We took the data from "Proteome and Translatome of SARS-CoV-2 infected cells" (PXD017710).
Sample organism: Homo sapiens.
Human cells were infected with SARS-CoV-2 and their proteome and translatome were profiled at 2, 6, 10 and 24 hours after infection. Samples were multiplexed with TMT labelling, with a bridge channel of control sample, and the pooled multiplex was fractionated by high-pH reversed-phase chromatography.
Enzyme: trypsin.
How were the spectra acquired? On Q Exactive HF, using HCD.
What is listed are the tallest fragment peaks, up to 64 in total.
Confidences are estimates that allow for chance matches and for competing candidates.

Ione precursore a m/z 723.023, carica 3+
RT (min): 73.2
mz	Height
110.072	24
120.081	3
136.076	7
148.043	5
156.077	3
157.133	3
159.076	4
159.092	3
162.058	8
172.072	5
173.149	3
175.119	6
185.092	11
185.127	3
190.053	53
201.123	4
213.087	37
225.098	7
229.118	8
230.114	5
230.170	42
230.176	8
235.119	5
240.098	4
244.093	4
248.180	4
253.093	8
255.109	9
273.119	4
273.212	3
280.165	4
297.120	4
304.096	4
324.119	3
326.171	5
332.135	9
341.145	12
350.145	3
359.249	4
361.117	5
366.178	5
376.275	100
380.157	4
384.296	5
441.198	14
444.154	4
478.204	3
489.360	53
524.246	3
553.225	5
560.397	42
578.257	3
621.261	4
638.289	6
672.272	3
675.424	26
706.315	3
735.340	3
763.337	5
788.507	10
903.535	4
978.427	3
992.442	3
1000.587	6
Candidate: [+42.0106]-M[+15.9949]NGTLDHPDQPDLDAIK[+229.1629] (confidence 99%)
Elemental formula: C89[13C]4H148N23[15N]O33S | Share of listed intensity explained: 85% | Backbone bonds with an ion: 10 of 16 | Species: Homo sapiens
Matched peaks:
110.07 H immonium
157.13 AI-CO internal
159.08 GT internal
162.06 a1
172.07 NG internal
185.09 PD-CO internal
185.13 AI internal
190.05 b1
201.12 LD-CO internal
213.09 PD internal
225.10 DH-CO internal
229.12 LD internal
230.17 tag ion
235.12 HP internal
240.10 b2-CH4SO
244.09 DQ internal
253.09 DH internal
255.11 NGT-H2O internal
273.12 NGT internal
297.12 b3-CH4SO
304.10 b2
326.17 PDL internal
341.15 PDQ internal
350.15 DHP internal
359.25 y1-NH3
361.12 b3
366.18 LDH internal
376.28 y1
441.20 PDLD internal
444.15 b4-H2O
478.20 HPDQ internal
489.36 y2
553.23 PDQPD internal
560.40 y3
672.27 b6-H2O
675.42 y4
763.34 b7-CH4SO
788.51 y5
903.54 y6
1000.59 y7